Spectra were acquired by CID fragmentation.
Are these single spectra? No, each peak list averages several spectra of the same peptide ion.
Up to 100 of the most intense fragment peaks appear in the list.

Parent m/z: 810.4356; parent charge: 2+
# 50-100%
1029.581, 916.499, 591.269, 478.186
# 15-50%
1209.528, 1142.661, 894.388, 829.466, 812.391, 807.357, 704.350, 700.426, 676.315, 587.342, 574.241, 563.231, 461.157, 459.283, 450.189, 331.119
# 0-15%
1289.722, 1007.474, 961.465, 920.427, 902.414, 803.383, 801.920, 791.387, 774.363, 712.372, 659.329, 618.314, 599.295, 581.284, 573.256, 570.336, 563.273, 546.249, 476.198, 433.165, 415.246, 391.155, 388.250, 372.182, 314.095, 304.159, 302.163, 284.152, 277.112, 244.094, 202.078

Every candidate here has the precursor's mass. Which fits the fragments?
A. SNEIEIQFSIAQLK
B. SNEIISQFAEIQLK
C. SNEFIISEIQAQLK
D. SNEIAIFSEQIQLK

Best fit: C
Series b and y, matched ions: 7 for A, 4 for B, 16 for C and 4 for D.

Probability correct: 99%
Fragment matches: y3 +QLK = 388.250, y4 +A = 459.283, y5 +Q = 587.342, y6 +I = 700.426, y7 +E = 829.466, y8 +S = 916.499, y9 +I = 1029.581, y10 +I = 1142.661, y11 +F = 1289.722, b2 +SN = 202.078, b3 +E = 331.119, b4 +F = 478.186, b5 +I = 591.269, b6 +I = 704.350, b7 +S = 791.387, b8 +E = 920.427, b3-NH3 = 314.095, b4-NH3 = 461.157, b5-H2O = 573.256, b5-NH3 = 574.241, b7-NH3 = 774.363, b8-H2O = 902.414, a4 = 450.189, a5 = 563.273, parent-NH3++ = 801.920, internal NE = 244.094, internal EF = 277.112, internal NEF = 391.155